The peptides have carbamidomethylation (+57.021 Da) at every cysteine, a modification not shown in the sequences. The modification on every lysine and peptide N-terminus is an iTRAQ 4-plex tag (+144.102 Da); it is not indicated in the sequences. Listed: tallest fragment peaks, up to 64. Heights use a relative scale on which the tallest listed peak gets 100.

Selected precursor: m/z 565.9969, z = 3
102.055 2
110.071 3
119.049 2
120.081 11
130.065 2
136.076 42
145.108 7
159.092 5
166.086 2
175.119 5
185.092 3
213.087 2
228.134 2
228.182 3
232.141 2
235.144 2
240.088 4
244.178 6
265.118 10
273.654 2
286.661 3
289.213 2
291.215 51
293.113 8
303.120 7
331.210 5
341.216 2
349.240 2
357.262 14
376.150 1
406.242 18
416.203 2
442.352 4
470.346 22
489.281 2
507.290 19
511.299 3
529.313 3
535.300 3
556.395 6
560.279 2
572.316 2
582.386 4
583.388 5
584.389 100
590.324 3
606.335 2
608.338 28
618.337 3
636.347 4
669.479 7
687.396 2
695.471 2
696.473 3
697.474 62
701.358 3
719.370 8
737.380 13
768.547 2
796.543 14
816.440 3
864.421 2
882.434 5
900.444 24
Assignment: VLLNLVYETTDK (99%)
Modified residues: only the fixed ones; Molecular formula: C72[13C]6H130N16[15N]2O23; Matched intensity: 81%; Bond coverage: 11 of 11; Protein: Anterior gradient protein 2 homolog (Agr2, O88312); Location: 105-116; Peptide ends: one end was not made by the enzyme; Order not shown by the fragments: none
Identified fragments: {"b4": 584.389, "b5": 697.474, "y1": 291.215, "imm. Y": 136.076, "y4": 608.338, "y6": 900.444, "b3": 470.346, "y3": 507.290, "y2": 406.242, "b6": 796.543, "b2": 357.262, "y5": 737.380, "internal-YE-CO": 265.118, "internal-YE": 293.113, "y5-H2O": 719.370, "intact tag": 145.108, "a5": 669.479, "a4": 556.395, "b1": 244.178, "y6-H2O": 882.434, "a3": 442.352, "y4-H2O": 590.324, "imm. E": 102.055, "y3-H2O": 489.281, "internal-LN": 228.134, "internal-LLN": 341.216, "a6": 768.547}

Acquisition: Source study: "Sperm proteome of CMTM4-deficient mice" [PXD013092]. The sample comes from Mus musculus. Sample conditions: material: sperm; itraq mix: Cmtm4 knockout and wild type. The proteins were cleaved with trypsin. Instrument used: Q Exactive.